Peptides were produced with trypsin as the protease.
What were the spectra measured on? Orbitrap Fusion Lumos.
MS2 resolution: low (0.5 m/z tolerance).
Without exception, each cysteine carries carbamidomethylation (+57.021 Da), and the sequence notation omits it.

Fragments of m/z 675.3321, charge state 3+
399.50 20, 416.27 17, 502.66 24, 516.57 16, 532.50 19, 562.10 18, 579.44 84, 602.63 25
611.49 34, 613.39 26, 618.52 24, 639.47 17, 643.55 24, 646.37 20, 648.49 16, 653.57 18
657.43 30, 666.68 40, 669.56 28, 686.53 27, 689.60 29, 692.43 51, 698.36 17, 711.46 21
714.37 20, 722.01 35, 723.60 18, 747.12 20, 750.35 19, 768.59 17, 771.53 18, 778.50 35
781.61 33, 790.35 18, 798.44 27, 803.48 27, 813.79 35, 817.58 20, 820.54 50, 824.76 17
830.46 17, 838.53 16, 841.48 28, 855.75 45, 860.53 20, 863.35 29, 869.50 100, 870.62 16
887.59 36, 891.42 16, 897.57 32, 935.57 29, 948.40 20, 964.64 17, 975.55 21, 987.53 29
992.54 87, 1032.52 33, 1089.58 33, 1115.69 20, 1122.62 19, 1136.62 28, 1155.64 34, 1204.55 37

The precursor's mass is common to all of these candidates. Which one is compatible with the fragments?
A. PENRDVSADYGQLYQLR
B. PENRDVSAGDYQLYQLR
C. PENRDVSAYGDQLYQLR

Which one? C, PENRDVSAYGDQLYQLR. b and y ions with a match: 15 for A, 15 for B and 20 for C.

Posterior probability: 99%
Annotation: y3 (416.27), y4 (579.44), y11 2+ (657.43), b12 2+ (666.68), p-H2O 3+ (669.56), y5 (692.43), b6 (711.46), b13-H2O 2+ (714.37), b13 2+ (723.60), b7 (798.44), y6-NH3 (803.48), y6 (820.54), b8 (869.50), b8 M+1 (870.62), y7 (935.57), y8-NH3 (975.55), y8 (992.54), b9 (1032.52), b10 (1089.58), y9 (1155.64), b11 (1204.55)